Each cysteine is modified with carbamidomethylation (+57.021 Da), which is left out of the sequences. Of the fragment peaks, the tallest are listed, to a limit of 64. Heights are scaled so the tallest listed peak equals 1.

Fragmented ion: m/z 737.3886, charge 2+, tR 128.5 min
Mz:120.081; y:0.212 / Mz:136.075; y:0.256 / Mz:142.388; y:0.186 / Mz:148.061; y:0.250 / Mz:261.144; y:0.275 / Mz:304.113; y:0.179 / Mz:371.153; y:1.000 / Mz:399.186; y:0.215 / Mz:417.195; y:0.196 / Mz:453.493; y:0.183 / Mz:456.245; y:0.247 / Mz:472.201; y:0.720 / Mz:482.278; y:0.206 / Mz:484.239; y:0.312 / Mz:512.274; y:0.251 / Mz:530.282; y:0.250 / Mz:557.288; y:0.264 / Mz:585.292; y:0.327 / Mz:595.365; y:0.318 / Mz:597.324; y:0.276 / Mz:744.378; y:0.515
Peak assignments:
  148.061 y1
  261.144 y2
  304.113 b3
  371.153 PSAD internal
  399.186 b4-H2O
  417.195 b4
  484.239 PSADI internal
  512.274 b5-H2O
  530.282 b5
  597.324 PSADIL internal
  744.378 y7
Rank 1: SESLLVTPSADILE (strong)
Theoretical neutral mass: 1472.7610 Da | Backbone bonds with an ion: 6 of 13 | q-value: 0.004 | Protein match: Sestrin-2 (SESN2, P58004) | Position in protein: 292-305 | Neutral mass: 1472.763 Da | Cleavage: one end was not made by the enzyme | Order not shown by the fragments: S1-S3, V6-T7, P8-I12

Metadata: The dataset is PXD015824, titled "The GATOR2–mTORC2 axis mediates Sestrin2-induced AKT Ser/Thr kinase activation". The specimen is from Homo sapiens. Sample details: strain: HepG2; material: cell lysate; extract: anti-Flag pull-down; time: 24 h after adenovirus. The proteins had been digested by trypsin. Acquisition details: instrument Orbitrap Fusion, fragmentation HCD.